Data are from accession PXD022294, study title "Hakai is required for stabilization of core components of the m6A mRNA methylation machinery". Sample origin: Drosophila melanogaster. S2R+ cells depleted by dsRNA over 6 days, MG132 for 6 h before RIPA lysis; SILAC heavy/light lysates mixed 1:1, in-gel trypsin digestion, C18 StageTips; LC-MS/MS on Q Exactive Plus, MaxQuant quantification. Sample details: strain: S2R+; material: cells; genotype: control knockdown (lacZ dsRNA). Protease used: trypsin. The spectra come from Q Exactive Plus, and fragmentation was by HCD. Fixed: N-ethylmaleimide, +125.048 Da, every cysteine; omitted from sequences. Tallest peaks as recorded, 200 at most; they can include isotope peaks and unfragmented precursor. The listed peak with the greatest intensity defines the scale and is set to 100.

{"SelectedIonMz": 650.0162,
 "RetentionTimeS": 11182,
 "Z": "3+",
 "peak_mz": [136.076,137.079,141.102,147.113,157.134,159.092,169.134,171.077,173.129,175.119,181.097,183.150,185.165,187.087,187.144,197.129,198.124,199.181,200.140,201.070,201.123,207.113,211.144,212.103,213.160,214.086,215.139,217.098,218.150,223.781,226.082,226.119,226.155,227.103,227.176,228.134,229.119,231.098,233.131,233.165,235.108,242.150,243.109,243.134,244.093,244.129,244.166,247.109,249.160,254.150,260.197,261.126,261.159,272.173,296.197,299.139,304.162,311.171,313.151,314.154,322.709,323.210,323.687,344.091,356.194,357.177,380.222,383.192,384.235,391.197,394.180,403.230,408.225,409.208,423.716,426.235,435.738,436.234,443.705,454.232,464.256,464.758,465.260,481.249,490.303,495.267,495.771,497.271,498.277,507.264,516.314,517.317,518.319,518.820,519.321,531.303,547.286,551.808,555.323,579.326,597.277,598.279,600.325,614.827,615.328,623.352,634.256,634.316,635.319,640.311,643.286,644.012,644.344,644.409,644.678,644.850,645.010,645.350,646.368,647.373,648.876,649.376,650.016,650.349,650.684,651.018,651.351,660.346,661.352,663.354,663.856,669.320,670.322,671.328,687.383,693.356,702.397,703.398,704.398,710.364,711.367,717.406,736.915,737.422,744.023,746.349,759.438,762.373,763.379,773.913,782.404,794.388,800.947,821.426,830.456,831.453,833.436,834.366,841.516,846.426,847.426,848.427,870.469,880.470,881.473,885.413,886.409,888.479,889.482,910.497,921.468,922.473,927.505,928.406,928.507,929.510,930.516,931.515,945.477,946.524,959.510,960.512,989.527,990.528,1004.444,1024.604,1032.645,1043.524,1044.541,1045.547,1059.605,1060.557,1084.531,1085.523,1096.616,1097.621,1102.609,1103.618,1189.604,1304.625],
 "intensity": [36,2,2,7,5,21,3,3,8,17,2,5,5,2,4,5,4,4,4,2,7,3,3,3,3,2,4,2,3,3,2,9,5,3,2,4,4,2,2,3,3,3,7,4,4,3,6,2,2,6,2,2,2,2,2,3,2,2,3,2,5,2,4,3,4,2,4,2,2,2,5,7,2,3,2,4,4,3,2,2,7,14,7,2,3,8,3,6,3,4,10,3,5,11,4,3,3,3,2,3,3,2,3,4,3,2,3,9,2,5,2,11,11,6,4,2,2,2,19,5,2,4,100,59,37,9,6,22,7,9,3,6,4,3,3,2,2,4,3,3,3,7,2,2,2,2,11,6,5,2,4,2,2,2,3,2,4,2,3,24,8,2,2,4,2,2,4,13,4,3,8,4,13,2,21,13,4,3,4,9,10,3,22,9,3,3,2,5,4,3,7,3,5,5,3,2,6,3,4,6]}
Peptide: RNLFEWLTEDKIVER
Estimated probability: 0.99
PTMs: none; Intensity explained: 44%; Backbone bonds with an ion: 12 of 14; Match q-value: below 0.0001; From protein: Fiery mountain, isoform D (fmt, M9PEH8); Position in protein: 191-205; Organism: Drosophila melanogaster; Precursor neutral mass: 1947.027 Da
Explained peaks: y1 at 175.119, y2 at 304.162, y3 at 403.230, y4 at 516.314, y5 at 644.409, y5²⁺ at 322.709, y6 at 759.438, y6²⁺ at 380.222, y7 at 888.479, y8 at 989.527, y8²⁺ at 495.267, y9 at 1102.609, y9²⁺ at 551.808, b3 at 384.235, b4 at 531.303, b5 at 660.346, b6 at 846.426, b6²⁺ at 423.716, b7 at 959.510, b8 at 1060.557, b9 at 1189.604, b10 at 1304.625, y7-H2O at 870.469, y7-H2O²⁺ at 435.738, y7-NH3²⁺ at 436.234, b8-NH3 at 1043.524, a7 at 931.515, prec-H2O³⁺ at 644.012, prec³⁺ at 650.016, immonium W at 159.092, y5²⁺+i at 323.210, y8²⁺+i at 495.771, y4+i at 517.317, prec-H2O³⁺+i at 644.344, prec-H2O³⁺+2i at 644.678, prec-H2O³⁺+3i at 645.010, prec³⁺+i at 650.349, prec³⁺+2i at 650.684, prec³⁺+3i at 651.018, b5+i at 661.352, b6+i at 847.426, b6+2i at 848.427, y7+i at 889.482, b7+i at 960.512, y8+i at 990.528, y9+i at 1103.618